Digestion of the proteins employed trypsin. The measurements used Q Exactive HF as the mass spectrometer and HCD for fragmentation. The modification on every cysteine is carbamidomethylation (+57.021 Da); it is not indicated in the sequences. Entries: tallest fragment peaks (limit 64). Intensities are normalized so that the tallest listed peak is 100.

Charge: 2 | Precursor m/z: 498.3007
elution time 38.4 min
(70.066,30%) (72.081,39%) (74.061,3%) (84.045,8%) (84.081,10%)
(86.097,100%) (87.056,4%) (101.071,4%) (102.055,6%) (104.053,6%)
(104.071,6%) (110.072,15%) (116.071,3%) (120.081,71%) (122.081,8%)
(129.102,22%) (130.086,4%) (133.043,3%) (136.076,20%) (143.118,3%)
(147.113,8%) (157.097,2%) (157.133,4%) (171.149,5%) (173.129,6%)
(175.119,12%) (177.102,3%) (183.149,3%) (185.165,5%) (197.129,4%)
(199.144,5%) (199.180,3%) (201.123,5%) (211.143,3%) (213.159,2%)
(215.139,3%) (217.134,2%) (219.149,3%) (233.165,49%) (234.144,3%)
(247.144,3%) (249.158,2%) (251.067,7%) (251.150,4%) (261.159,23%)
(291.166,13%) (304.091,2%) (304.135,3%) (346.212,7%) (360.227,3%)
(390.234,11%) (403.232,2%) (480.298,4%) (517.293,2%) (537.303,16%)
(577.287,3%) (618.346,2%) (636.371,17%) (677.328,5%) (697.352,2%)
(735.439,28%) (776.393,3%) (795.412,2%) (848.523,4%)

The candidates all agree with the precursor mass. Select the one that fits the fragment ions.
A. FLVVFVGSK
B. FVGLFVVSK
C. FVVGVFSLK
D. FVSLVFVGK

Candidate A.

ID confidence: near certain, 99%
What each peak is: {"147.11": "y(1)+", "234.14": "y(2)+", "291.17": "y(3)+", "390.23": "y(4)+", "537.30": "y(5)+", "636.37": "y(6)+", "735.44": "y(7)+", "848.52": "y(8)+", "261.16": "b(2)+", "360.23": "b(3)+", "129.10": "y(1)-H2O+", "130.09": "y(1)-NH3+", "233.17": "a(2)+", "157.10": "int(VG)", "171.15": "int(VV-CO)", "185.17": "int(LV-CO)", "199.14": "int(VV)", "213.16": "int(LV)", "219.15": "int(VF-CO)", "247.14": "int(VF)", "346.21": "int(VVF)", "403.23": "int(VFVG)", "72.08": "imm(V)", "84.08": "imm(K-NH3)", "86.10": "imm(L/I)", "120.08": "imm(F)"}